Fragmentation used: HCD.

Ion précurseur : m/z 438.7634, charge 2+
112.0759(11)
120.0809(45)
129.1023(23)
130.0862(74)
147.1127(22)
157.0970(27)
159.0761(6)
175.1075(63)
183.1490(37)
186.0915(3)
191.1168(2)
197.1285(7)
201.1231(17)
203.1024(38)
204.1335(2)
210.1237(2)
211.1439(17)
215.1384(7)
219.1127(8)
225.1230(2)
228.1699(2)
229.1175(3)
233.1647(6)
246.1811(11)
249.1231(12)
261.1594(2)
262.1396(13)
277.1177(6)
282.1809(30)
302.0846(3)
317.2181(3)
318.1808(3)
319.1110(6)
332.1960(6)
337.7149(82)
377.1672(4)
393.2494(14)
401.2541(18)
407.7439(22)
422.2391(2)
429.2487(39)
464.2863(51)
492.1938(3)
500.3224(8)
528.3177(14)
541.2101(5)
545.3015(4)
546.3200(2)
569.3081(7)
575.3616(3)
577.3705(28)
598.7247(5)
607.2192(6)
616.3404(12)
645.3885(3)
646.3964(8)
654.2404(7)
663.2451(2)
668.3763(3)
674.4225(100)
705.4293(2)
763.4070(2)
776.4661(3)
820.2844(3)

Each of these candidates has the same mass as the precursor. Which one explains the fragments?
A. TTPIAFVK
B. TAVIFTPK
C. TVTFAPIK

It's A: TTPIAFVK. Matched b and y ions per candidate: 8 for A, 1 for B and 3 for C.

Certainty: secure, 99%
Matched peaks:
- imm(F), 120.0809
- y1-H2O, 129.1023
- y1-NH3, 130.0862
- y1, 147.1127
- a2, 175.1075
- PI-CO internal, 183.1490
- AF-CO internal, 191.1168
- b2, 203.1024
- PI internal, 211.1439
- AF internal, 219.1127
- y2-H2O, 228.1699
- y2, 246.1811
- PIA internal, 282.1809
- AFV internal, 318.1808
- IAF internal, 332.1960
- y6 2+, 337.7149
- y3, 393.2494
- PIAF internal, 429.2487
- y4, 464.2863
- PIAFV internal, 528.3177
- y5, 577.3705
- y6, 674.4225